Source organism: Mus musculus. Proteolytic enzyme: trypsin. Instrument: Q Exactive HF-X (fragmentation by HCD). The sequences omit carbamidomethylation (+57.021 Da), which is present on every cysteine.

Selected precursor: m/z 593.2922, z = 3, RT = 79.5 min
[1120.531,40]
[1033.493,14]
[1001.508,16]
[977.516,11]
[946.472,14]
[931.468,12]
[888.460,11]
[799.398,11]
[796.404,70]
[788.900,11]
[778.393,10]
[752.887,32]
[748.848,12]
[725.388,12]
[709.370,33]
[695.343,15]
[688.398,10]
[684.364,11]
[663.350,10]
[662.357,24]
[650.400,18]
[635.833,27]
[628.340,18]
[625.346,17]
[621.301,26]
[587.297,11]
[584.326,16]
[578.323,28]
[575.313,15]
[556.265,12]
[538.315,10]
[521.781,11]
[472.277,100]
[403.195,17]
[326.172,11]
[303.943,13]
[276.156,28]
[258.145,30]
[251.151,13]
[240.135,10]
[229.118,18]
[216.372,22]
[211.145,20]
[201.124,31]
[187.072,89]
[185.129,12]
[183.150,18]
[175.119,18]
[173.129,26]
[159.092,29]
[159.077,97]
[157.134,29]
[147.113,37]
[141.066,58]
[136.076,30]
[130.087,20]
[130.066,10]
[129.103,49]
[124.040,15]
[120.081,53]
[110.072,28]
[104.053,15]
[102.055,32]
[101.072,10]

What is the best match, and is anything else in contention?
GESSFDLADRLDPVEK - near certain

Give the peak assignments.
102.055	Imm-E
120.081	Imm-F
129.103	y1-H2O
130.087	y1-NH3
147.113	y1
157.134	internal-LA-CO
159.077	a2
185.129	internal-LA
187.072	b2
201.124	internal-DL-CO
229.118	internal-DL
258.145	y2-H2O
276.156	y2
326.172	internal-LDP
472.277	y4
521.781	y9++
578.323	y10++
635.833	y11++
709.370	y12++
752.887	y13++
796.404	y14++

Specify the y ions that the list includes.
y1, y2, y4, y9, y10, y11, y12, y13 and y14.

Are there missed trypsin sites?
Missed sites: 1, after R10.

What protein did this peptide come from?
Extracellular superoxide dismutase [Cu-Zn] (Sod3, O09164), residues 23 to 38.

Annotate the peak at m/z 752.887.
It is y13++ at m/z 752.887: the last 13 residues (SFDLADRLDPVEK), charge 2+.